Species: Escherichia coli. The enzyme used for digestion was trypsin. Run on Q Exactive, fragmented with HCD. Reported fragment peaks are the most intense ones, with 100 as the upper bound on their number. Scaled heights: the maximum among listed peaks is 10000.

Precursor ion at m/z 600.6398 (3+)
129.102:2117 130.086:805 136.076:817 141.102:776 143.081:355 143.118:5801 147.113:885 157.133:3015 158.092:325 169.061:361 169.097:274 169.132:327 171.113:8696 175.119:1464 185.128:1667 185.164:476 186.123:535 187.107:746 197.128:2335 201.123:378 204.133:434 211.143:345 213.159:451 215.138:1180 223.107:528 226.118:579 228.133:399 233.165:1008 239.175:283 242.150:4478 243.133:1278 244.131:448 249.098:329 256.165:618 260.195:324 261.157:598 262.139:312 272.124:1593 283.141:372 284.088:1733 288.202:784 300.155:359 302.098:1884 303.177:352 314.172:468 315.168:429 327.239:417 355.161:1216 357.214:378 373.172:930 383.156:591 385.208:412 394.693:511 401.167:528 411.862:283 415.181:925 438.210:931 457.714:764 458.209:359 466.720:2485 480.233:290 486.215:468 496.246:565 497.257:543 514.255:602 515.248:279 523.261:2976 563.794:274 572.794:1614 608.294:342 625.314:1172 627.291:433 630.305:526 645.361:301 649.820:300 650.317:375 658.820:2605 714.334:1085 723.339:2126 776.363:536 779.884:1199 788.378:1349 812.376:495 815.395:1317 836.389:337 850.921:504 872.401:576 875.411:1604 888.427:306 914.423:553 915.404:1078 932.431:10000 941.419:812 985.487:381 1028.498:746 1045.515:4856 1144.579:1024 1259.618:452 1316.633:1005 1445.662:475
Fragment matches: 175.119 (y1) | 303.177 (y3) | 497.257 (y4) | 625.314 (y5) | 788.378 (y6) | 394.693 (y6++) | 875.411 (y7) | 438.210 (y7++) | 932.431 (y8) | 466.720 (y8++) | 1045.515 (y9) | 523.261 (y9++) | 1144.579 (y10) | 572.794 (y10++) | 1259.618 (y11) | 630.305 (y11++) | 1316.633 (y12) | 658.820 (y12++) | 1445.662 (y13) | 723.339 (y13++) | 779.884 (y14++) | 815.395 (y15++) | 850.921 (y16++) | 171.113 (b2) | 242.150 (b3) | 158.092 (y1-NH3) | 480.233 (y4-NH3) | 608.294 (y5-NH3) | 914.423 (y8-H2O) | 915.404 (y8-NH3) | 457.714 (y8-H2O++) | 458.209 (y8-NH3++) | 1028.498 (y9-NH3) | 514.255 (y9-H2O++) | 563.794 (y10-H2O++) | 649.820 (y12-H2O++) | 714.334 (y13-H2O++) | 143.118 (a2) | 143.081 (internal AA) | 157.133 (internal AL-CO) | 185.128 (internal AL) | 185.164 (internal VL-CO) | 213.159 (internal VL) | 215.138 (internal LE-CO) | 243.133 (internal LE) | 256.165 (internal AAL) | 272.124 (internal GDV) | 284.088 (internal EGD-H2O) | 300.155 (internal LEG) | 302.098 (internal EGD) | 314.172 (internal ALE) | 357.214 (internal VLGS) | 385.208 (internal AALE) | 401.167 (internal EGDV) | 415.181 (internal LEGD) | 136.076 (immonium Y) | 650.317 (y12-H2O++ iso1)
Hits:
- VAALEGDVLGSYQH[+57.0215]GAR | 75%
Measured neutral mass: 1798.898 Da